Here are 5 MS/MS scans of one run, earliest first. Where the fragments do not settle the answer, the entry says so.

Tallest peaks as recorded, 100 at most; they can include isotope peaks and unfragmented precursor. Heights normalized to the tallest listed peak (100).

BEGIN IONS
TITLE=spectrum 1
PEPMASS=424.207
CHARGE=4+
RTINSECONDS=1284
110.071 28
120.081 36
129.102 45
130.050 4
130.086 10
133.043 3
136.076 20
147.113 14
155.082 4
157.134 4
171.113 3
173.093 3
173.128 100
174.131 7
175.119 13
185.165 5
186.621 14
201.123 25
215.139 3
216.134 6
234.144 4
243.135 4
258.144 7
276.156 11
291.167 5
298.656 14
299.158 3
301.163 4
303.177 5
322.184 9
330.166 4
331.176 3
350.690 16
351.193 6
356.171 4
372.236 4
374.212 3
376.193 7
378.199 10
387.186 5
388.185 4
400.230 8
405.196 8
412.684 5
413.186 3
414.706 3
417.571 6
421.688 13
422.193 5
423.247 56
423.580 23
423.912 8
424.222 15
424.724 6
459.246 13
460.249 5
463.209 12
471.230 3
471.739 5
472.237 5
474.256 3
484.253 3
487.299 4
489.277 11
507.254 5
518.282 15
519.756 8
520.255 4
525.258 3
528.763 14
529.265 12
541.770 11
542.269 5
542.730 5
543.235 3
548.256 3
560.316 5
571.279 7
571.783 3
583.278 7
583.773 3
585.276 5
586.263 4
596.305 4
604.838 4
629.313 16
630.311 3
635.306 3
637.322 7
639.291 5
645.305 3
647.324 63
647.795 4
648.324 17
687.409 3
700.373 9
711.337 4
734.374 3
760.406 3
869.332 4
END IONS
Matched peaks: -
ID: none found
Precursor neutral mass: 1692.799 Da

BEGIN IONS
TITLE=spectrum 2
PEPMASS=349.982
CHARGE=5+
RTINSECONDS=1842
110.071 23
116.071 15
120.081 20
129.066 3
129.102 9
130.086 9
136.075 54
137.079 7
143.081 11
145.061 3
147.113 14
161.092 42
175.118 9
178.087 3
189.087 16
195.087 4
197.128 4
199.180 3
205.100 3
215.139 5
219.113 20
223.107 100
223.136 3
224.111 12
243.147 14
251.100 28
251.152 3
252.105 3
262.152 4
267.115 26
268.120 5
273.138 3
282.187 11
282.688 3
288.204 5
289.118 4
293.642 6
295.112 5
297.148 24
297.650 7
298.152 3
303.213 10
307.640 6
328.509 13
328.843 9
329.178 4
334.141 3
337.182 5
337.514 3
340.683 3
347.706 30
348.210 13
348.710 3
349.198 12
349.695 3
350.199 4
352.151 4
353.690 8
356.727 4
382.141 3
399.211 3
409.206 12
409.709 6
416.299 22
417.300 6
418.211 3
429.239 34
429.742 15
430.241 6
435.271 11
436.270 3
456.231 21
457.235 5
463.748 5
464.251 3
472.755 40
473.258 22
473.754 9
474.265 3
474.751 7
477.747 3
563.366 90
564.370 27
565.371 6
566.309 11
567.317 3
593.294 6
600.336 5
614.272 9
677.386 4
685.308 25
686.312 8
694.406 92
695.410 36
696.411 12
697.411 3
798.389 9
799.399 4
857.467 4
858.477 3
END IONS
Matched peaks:
175.118,y(1) +R
262.152,y(2) +S
399.211,y(3) +H
456.231,y(4) +G
593.294,y(5) +H
297.148,y(5)++
353.690,y(6)++ +L
418.211,y(7)++ +E
474.751,y(8)++ +L
614.272,b(5)
307.640,b(5)++
685.308,b(6) +A
798.389,b(7) +L
409.206,y(7)-H2O++
110.071,immonium H
297.650,y(5)++ isotope
298.152,y(5)++ 2nd isotope
409.709,y(7)-H2O++ isotope
457.235,y(4) isotope
686.312,b(6) isotope
799.399,b(7) isotope
ID: RNMT(-18.01)EALLELHGHSR
Assignment confidence: possible
Alternatives: RNMTE(-18.01)ALLELHGHSR (unlikely)
Precursor neutral mass: 1744.874 Da

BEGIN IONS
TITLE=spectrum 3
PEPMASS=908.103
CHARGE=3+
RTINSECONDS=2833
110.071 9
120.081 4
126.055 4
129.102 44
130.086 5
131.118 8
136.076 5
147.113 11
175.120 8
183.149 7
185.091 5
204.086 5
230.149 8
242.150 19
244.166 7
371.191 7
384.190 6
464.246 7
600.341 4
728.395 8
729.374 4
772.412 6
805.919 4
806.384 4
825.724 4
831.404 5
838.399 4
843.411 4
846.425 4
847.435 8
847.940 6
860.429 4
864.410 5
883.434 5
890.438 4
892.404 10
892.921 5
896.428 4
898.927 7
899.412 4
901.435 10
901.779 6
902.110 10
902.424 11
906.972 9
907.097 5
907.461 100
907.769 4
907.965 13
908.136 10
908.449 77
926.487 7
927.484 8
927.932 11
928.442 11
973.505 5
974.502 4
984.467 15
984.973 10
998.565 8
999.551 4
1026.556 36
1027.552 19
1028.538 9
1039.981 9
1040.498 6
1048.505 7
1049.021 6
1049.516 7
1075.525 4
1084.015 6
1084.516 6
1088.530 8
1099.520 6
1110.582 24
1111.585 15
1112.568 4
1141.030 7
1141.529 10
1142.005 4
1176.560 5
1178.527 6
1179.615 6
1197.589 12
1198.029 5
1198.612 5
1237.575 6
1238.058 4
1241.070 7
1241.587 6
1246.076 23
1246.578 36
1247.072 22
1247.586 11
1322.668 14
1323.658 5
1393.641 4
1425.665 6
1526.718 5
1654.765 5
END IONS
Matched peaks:
175.120,y(1) +R
600.341,y(5)
860.429,y(7) +EM
973.505,y(8) +L
1088.530,y(9) +D
1322.668,y(11) +PH
1425.665,y(12) +C
1526.718,y(13) +T
1654.765,y(14) +Q
892.404,y(15)++ +E
927.932,y(16)++ +A
984.467,y(17)++ +L
1048.505,y(18)++ +Q
1084.015,y(19)++ +A
1141.030,y(20)++ +N
1176.560,y(21)++ +A
1241.070,y(22)++ +E
242.150,b(2) +LQ
371.191,b(3) +E
843.411,y(7)-NH3
1039.981,y(18)-NH3++
1075.525,y(19)-NH3++
902.424,parent-NH3+++
110.071,immonium H
974.502,y(8) isotope
984.973,y(17)++ isotope
1084.516,y(19)++ isotope
1141.529,y(20)++ isotope
ID: LQEANAQLAEQTCPHDLEMTPVQR
Assignment confidence: confident
Monoisotopic mass: 2721.2850 Da | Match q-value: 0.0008 | From protein: Lethal(2) giant larvae protein homolog 1 (Llgl1, Q80Y17) | Precursor neutral mass: 2721.287 Da

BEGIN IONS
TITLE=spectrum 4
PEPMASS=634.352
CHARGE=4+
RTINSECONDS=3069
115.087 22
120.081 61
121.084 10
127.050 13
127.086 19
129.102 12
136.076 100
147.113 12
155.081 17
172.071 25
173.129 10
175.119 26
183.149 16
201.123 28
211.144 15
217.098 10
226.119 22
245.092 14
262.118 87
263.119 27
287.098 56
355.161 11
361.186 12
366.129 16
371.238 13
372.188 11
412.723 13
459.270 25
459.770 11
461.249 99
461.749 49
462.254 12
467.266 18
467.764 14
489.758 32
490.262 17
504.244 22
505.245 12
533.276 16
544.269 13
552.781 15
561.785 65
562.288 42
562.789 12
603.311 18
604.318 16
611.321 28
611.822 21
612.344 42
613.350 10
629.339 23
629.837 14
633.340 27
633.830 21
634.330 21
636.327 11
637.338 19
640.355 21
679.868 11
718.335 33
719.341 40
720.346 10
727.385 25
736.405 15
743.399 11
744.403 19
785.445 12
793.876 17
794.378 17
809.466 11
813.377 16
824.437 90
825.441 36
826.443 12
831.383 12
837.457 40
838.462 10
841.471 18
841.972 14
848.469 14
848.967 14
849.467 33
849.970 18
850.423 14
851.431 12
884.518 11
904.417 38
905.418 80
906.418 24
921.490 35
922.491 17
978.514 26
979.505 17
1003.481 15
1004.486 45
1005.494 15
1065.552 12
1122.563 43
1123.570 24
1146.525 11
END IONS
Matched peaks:
175.119,y(1) +R
459.270,y(8)++
629.339,y(11)++ +PQD
679.868,y(12)++ +T
736.405,y(13)++ +L
849.467,y(15)++ +P(+15.99)L
612.344,b(6)
837.457,b(8) +PQ
809.466,a(8)
120.081,immonium F
121.084,immonium F isotope
459.770,y(8)++ isotope
613.350,b(6) isotope
629.837,y(11)++ isotope
838.462,b(8) isotope
849.970,y(15)++ isotope
ID: RPGTLSPQP(+15.99)LLTPQDPAALSFRR
Assignment confidence: unlikely
Alternatives: RPGTLSPQPLLTP(+15.99)QDPAALSFRR (unlikely); RPGTLSPQPLLTPQDP(+15.99)AALSFRR (unlikely)
Precursor neutral mass: 2533.379 Da

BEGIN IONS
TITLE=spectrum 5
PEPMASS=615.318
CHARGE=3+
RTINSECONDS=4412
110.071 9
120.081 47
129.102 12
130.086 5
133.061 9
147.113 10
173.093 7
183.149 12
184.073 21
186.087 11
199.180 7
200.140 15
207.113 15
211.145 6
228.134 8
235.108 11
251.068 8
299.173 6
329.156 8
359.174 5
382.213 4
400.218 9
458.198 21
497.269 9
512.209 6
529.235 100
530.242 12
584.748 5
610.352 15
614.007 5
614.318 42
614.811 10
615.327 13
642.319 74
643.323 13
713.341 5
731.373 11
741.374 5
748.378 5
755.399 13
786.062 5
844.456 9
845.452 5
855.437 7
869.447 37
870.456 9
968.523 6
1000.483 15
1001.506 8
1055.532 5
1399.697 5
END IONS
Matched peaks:
329.156,y(3) +N(-17.03)GR
458.198,y(4) +E
529.235,y(5) +A
642.319,y(6) +L
755.399,y(7) +L
869.447,y(8) +N
1000.483,y(9) +M
1399.697,y(13)
235.108,b(2) +FS
731.373,b(7)
844.456,b(8) +L
512.209,y(5)-NH3
748.378,y(14)-NH3++
207.113,a(2)
173.093,int TA
183.149,int PL-CO
186.087,int AN
200.140,int NL-CO
211.145,int PL
228.134,int NL
299.173,int ANL
359.174,int NLM
400.218,int LTAN
497.269,int PLTAN
610.352,int PLTANL
120.081,immonium F
530.242,y(5) isotope
643.323,y(6) isotope
845.452,b(8) isotope
870.456,y(8) isotope
ID: FSPLTANLMNLLAEN(-17.03)GR
Assignment confidence: likely
Precursor neutral mass: 1842.932 Da

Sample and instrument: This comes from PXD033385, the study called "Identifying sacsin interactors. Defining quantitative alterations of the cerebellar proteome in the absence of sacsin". Species in the dataset: Homo sapiens and Mus musculus. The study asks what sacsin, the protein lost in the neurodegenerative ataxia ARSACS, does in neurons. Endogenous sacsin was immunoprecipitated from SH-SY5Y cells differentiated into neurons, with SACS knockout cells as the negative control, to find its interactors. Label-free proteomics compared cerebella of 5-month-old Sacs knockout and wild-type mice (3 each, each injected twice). The sample: strain: C57BL/6; material: cerebellum; genotype: wild type; extract: whole tissue lysate (8 M urea); method: Orbitrap Exploris 480. The enzyme used for digestion was trypsin. Dissociation method: HCD.